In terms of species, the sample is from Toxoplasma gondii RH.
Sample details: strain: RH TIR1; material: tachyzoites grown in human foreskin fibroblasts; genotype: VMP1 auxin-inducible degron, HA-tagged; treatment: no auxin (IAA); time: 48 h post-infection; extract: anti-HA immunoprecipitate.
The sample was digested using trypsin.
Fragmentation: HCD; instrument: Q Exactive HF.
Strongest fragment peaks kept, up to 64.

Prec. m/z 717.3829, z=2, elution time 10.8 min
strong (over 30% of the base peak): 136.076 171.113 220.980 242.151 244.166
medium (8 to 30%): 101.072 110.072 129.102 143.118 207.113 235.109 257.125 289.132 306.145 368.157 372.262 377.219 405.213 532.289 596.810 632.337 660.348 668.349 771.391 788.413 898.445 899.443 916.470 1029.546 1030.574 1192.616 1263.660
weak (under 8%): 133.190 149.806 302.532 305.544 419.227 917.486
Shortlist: {"VAAYLQQQC(cam)KPK": 0.99}
Precursor error: +1.1 ppm
Matched intensity: 75%
Cleavages seen: 9 of 11
Source protein: Microtubule associated protein SPM2 (BN1205_033800, A0A125YHY8)
Position in protein: 177-188
Observed mass: 1432.751 Da
Fragment ions: 101.072 [imm(Q)], 129.102 [y(1)-H2O], 136.076 [imm(Y)], 143.118 [a(2)], 171.113 [b(2)], 207.113 [internal AY-CO], 235.109 [internal AY], 242.151 [b(3)], 244.166 [y(2)], 257.125 [internal QQ], 289.132 [internal C(cam)K], 306.145 [internal AAY], 372.262 [y(3)], 377.219 [a(4)], 405.213 [b(4)], 419.227 [internal AAYL], 532.289 [y(4)], 596.810 [y(9)²⁺], 632.337 [y(10)²⁺], 660.348 [y(5)], 771.391 [y(6)-NH3], 788.413 [y(6)], 899.443 [y(7)-NH3], 916.470 [y(7)], 1029.546 [y(8)], 1192.616 [y(9)], 1263.660 [y(10)]